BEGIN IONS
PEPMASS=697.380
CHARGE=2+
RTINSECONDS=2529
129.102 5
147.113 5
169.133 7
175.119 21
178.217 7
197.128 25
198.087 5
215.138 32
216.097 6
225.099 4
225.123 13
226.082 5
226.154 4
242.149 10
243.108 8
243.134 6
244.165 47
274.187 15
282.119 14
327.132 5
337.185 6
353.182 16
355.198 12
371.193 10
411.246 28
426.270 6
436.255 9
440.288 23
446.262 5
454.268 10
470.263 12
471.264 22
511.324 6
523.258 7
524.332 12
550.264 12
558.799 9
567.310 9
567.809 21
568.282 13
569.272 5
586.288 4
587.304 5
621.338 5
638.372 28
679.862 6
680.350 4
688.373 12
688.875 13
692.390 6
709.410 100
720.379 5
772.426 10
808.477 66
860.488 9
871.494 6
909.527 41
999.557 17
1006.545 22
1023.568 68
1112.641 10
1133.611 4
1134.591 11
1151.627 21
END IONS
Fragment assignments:
y1 +R: 175.12
y2 +V: 274.19
y3 +H: 411.25
y4 +L: 524.33
y5 +N: 638.37
y6 +A: 709.41
y7 +V: 808.48
y8 +T: 909.53
y9 +N: 1023.57
y10 +Q: 1151.63
b2 +EL: 243.13
b3 +Q: 371.19
b5 +NT: 586.29
y6-NH3: 692.39
y8-H2O^2+: 446.26
y9-NH3: 1006.55
y10-H2O: 1133.61
y10-NH3: 1134.59
y10-H2O^2+: 567.31
y10-NH3^2+: 567.81
b2-H2O: 225.12
b3-H2O: 353.18
a2: 215.14
prec-H2O^2+: 688.37
internal-NT-H2O: 198.09
internal-NT: 216.10
internal-LQ: 242.15
internal-QN: 243.11
prec-H2O^2+ M+1: 688.88
Possible sequences:
1. ELQNTVANLHVR - near certain
PTMs: none
Chemical formula: C59H100N20O19
Monoisotopic mass: 1392.7474 Da
Share of listed intensity explained: 63%
From protein: Secretory carrier-associated membrane protein 2 (SCAMP2, O15127)
Location: 105-116
Precursor neutral mass: 1392.745 Da
Stretches of unproven order: E1-L2

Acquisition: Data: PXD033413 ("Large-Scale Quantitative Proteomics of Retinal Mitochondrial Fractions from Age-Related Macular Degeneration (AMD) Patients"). The biological source of the sample is Homo sapiens. Sample conditions: material: retinal pigment epithelium, organelle-enriched fraction; clinical group: early AMD (Minnesota Grading System stage 2). For digestion, trypsin was used. The measurements were made on Orbitrap Fusion Lumos.